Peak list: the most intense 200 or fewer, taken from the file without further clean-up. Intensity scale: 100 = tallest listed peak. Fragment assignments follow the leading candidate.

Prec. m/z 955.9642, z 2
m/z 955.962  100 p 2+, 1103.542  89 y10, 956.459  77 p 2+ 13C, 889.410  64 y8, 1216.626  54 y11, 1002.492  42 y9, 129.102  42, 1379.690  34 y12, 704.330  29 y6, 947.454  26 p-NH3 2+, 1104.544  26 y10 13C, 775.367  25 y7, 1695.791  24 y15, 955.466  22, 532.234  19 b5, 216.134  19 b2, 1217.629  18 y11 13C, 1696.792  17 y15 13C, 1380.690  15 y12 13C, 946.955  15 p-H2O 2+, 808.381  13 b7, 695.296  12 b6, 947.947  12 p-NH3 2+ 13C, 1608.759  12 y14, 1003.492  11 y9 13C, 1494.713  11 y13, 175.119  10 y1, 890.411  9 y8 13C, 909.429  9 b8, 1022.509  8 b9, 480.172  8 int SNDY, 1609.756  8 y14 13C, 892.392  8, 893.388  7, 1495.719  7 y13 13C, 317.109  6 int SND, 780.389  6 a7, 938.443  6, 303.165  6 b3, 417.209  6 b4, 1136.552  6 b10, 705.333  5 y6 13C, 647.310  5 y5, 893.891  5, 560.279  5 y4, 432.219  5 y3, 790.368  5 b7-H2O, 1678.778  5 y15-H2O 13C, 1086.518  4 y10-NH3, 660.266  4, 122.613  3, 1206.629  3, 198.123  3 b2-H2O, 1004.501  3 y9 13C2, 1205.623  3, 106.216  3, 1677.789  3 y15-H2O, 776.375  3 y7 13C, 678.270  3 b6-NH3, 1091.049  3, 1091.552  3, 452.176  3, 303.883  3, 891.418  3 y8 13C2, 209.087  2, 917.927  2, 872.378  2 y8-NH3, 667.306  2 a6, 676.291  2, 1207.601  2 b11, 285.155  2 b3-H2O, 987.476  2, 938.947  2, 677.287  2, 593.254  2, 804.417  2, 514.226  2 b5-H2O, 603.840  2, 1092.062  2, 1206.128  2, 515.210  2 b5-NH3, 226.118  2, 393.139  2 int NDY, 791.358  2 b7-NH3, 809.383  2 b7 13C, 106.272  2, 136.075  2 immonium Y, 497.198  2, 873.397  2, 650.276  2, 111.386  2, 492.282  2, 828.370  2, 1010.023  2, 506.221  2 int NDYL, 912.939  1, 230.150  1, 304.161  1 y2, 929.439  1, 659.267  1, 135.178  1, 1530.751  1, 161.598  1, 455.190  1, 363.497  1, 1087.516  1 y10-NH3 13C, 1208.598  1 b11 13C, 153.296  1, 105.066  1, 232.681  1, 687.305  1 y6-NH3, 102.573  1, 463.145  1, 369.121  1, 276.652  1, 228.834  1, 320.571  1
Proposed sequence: SKSNDYLTLNAGSQQER (0.99)
Elemental formula: C78H127N25O31
Theoretical neutral mass: 1909.9130 Da
Intensity explained: 84%
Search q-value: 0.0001
Protein: Muscular LMNA-interacting protein (MLIP, Q5VWP3)
Position in protein: 85-101
Species: Homo sapiens

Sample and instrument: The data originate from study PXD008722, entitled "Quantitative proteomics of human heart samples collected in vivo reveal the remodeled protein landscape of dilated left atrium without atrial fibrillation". The sample was taken from Homo sapiens. The sample: material: right atrium biopsy; clinical group: mitral valve regurgitation; fraction: 4. Enzyme used for proteolysis: trypsin. The peptide ions were fragmented by HCD; the mass spectrometer was Q Exactive.